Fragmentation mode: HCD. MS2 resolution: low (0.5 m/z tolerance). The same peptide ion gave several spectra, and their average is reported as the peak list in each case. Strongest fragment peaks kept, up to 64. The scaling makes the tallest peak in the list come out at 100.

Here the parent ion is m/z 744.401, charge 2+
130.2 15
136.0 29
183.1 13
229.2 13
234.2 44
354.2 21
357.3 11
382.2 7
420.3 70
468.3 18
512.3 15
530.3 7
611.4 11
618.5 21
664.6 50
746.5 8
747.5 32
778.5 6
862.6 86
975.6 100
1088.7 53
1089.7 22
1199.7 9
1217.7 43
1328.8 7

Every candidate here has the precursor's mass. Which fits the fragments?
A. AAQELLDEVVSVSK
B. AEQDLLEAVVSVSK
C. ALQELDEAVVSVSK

A (AAQELLDEVVSVSK). Matched ions (b and y): 8 for A, 3 for B and 3 for C.

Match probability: 99%
Assigned peaks: 234.2 (y2) | 420.3 (y4) | 618.5 (y6) | 747.5 (y7) | 862.6 (y8) | 975.6 (y9) | 1088.7 (y10) | 1217.7 (y11) | 130.2 (y1-NH3) | 1199.7 (y11-H2O) | 1328.8 (y12-NH3) | 664.6 (y12-H2O(2+)) | 382.2 (b4-H2O) | 1089.7 (y10 iso1)